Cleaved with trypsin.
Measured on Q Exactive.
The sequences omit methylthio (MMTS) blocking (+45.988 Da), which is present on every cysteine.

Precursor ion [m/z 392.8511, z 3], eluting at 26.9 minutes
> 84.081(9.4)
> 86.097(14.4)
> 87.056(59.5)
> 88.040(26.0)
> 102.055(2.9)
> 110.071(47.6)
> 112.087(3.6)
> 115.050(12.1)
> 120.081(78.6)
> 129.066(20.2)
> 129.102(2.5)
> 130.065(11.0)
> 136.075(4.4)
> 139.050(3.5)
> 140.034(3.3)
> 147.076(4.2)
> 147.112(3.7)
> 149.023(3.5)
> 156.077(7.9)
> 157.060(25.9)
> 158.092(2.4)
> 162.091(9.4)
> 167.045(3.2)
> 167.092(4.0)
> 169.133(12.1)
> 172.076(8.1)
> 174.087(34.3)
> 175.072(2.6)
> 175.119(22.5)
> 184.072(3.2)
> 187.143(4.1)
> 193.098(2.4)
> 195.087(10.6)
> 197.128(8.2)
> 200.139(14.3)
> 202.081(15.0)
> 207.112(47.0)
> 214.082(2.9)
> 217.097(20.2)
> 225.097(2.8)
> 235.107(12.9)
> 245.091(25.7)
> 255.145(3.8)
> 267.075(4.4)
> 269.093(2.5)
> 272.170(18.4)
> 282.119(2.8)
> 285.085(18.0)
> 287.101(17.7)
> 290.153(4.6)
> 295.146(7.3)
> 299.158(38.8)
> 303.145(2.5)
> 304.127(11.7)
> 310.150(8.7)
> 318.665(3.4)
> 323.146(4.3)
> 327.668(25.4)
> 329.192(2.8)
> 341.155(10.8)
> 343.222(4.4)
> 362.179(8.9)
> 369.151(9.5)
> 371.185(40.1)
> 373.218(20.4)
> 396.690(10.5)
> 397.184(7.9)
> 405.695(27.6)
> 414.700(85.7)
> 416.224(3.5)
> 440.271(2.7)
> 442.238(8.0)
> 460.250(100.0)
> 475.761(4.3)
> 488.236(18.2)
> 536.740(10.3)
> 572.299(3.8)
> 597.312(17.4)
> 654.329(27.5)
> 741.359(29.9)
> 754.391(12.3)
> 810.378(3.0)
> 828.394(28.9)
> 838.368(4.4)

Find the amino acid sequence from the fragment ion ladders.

The uncharged mass of the precursor at m/z 392.8511 (3+) is 1175.531 Da.

The y-ion series, read from the C-terminus, with a start of 19.018 (water plus a proton):
y1 175.119: +156.101 = R
y2 272.170: +97.051 = P
y3 373.218: +101.048 = T
y4 460.250: +87.032 = S
y5 597.312: +137.062 = H
y6 654.329: +57.017 = G
y7 741.359: +87.030 = S
y8 828.394: +87.035 = S
Last y -> MH+ (whole peptide): 348.14 = an unread stretch

Result: <348.14>SSGHSTPR, incomplete where a mass is shown.

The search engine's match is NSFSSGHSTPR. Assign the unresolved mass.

NSF weighs 348.143, for the gap of 348.14.
Total: 1175.532 Da calculated, 1175.531 Da from the precursor.

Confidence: confident, 99%
Matched peaks: y4 at 460.250; y8^2 at 414.700; imm. F at 120.081; a1 at 87.056; imm. H at 110.071; SF-28 internal at 207.112; y7^2 at 371.185; y5^2 at 299.158; a2 at 174.087; y7 at 741.359; y8 at 828.394; y8-18^2 at 405.695; y6 at 654.329; SS-18 internal at 157.060; y6^2 at 327.668; y1 at 175.119; y3 at 373.218; SF-18 internal at 217.097; y2 at 272.170; y9^2 at 488.236; y5 at 597.312; b2 at 202.081; SF internal at 235.107; GH internal at 195.087; SSGH internal at 369.151; y7-18^2 at 362.179; y4-18 at 442.238; y5-18^2 at 290.153; SS-28 internal at 147.076; GH-28 internal at 167.092; y2-17 at 255.145; imm. R-17 at 112.087; y6-18^2 at 318.665; b2-18 at 184.072; y8-18 at 810.378; SGH internal at 282.119; HS internal at 225.097; SS internal at 175.072; y1-17 at 158.092